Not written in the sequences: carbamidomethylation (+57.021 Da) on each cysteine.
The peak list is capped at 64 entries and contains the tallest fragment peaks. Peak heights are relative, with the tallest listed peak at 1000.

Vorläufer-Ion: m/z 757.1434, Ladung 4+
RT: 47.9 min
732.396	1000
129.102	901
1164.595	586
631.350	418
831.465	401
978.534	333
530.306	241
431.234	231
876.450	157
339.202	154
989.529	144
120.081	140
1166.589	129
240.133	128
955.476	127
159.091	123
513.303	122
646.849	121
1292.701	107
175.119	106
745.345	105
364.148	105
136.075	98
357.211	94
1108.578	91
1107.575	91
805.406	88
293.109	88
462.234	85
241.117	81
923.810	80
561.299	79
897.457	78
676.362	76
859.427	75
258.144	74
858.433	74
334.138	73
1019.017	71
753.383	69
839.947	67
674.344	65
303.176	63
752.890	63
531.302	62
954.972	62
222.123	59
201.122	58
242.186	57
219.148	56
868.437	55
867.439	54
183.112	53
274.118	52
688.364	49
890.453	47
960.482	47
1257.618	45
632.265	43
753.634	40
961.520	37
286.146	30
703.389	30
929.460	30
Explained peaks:
175.12: y_1 +R
303.18: y_2 +Q
431.23: y_3 +Q
530.31: y_4 +V
631.35: y_5 +T
732.40: y_6 +T
831.47: y_7 +V
978.53: y_8 +F
1107.58: y_9 +E
1164.60: y_10 +G
1292.70: y_11 +K
646.85: y_11^2
703.39: y_12^2 +L
839.95: y_14^2 +SW
897.46: y_15^2 +D
954.97: y_16^2 +D
1019.02: y_17^2 +K
890.45: y_23^3
258.14: b_2 +KE
357.21: b_3 +V
513.30: b_5 +GV
676.36: b_6 +Y
805.41: b_7 +E
876.45: b_8 +A
989.53: b_9 +L
674.34: b_12^2 +KDD
867.44: b_15^2 +SWL
286.15: y_2-NH3
1166.59: y_20-H2O^2
240.13: b_2-H2O
241.12: b_2-NH3
339.20: b_3-H2O
858.43: b_8-H2O
752.89: parent-NH3^4
183.11: internal-VT-H2O
201.12: internal-VT
242.19: internal-LK
274.12: internal-SW
334.14: internal-GEF
364.15: internal-YEA
462.23: internal-KGEF
120.08: Imm-F
136.08: Imm-Y
159.09: Imm-W
955.48: y_16^2 iso1
1108.58: y_9 iso1
Shortlist: {"KEVGVYEALKDDSWLKGEFVTTVQQR": "99%"}
Modified residues: none
Theoretical neutral mass: 3024.5557 Da
Precursor mass error: -3.7 ppm
Source protein: Malate dehydrogenase, cytoplasmic (MDH1, P40925)
Taxon: Homo sapiens
Measured neutral mass: 3024.544 Da
Order taken from the database: K1-E2, G4-V5, S13-W14

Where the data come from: Sample species: Homo sapiens. Fragmentation was carried out by HCD.